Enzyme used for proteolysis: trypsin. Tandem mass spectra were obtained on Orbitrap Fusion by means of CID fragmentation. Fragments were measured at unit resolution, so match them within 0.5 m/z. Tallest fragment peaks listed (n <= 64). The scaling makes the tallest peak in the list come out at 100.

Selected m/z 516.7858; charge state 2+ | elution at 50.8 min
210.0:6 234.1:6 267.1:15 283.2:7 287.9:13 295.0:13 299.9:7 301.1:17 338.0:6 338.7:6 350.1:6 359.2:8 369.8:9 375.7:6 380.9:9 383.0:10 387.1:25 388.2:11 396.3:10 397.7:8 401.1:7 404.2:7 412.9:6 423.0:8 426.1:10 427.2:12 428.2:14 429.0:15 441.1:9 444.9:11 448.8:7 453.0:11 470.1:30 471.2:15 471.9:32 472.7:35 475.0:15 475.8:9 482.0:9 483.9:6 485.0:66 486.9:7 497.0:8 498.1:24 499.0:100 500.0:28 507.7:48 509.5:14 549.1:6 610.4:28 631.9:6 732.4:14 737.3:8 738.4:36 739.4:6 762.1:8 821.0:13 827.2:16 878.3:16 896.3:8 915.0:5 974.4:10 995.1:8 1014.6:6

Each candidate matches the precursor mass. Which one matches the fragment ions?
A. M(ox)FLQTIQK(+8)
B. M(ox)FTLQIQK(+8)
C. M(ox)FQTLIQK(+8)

C, peptide M(ox)FQTLIQK(+8). Matched b and y ions stand at 7 for A, 7 for B and 9 for C.

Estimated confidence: 0.99
Peak labels: 283.2 (y2), 396.3 (y3), 610.4 (y5), 738.4 (y6), 369.8 (y6++), 295.0 (b2), 423.0 (b3), 878.3 (b7), 732.4 (b6-H2O), 267.1 (a2), 507.7 (precursor-H2O++), 739.4 (y6 M+1)